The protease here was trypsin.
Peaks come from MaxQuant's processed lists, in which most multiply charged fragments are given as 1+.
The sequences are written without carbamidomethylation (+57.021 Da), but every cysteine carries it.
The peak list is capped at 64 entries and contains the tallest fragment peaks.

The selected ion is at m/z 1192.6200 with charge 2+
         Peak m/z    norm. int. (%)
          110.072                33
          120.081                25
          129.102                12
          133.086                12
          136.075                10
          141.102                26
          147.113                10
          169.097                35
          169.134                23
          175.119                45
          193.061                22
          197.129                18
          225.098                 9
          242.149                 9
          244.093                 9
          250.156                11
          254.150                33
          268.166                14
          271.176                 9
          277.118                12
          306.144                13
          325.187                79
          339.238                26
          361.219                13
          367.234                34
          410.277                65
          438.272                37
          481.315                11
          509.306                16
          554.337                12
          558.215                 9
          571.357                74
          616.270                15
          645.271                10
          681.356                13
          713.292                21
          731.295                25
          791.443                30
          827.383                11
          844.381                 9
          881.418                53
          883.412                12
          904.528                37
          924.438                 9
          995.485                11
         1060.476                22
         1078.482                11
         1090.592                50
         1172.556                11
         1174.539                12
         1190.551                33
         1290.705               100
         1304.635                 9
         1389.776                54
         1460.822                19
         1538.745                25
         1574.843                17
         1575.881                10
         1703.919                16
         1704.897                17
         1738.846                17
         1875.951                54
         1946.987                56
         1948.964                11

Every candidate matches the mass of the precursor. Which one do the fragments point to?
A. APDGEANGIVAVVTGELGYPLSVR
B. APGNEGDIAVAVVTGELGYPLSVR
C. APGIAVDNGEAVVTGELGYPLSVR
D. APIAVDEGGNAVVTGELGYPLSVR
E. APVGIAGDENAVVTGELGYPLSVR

APVGIAGDENAVVTGELGYPLSVR (E). Matched b and y ions: 12 for A, 12 for B, 14 for C, 13 for D and 20 for E.

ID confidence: very likely
Fragment assignments: 136.075 is imm(Y) | 141.102 is a2 | 169.097 is b2 | 169.134 is internal PV-CO | 175.119 is y1 | 197.129 is internal PV | 242.149 is internal GIA | 244.093 is internal EN | 250.156 is b3-H2O | 254.150 is internal PVG | 268.166 is b3 | 325.187 is b4 | 361.219 is y3 | 367.234 is internal PVGI | 410.277 is a5 | 438.272 is b5 | 481.315 is a6 | 509.306 is b6 | 554.337 is y5-NH3 | 571.357 is y5 | 681.356 is b8 | 791.443 is y7 | 904.528 is y8 | 924.438 is b10 | 995.485 is b11 | 1090.592 is y10 | 1290.705 is y12 | 1389.776 is y13 | 1460.822 is y14 | 1574.843 is y15 | 1875.951 is y18 | 1946.987 is y19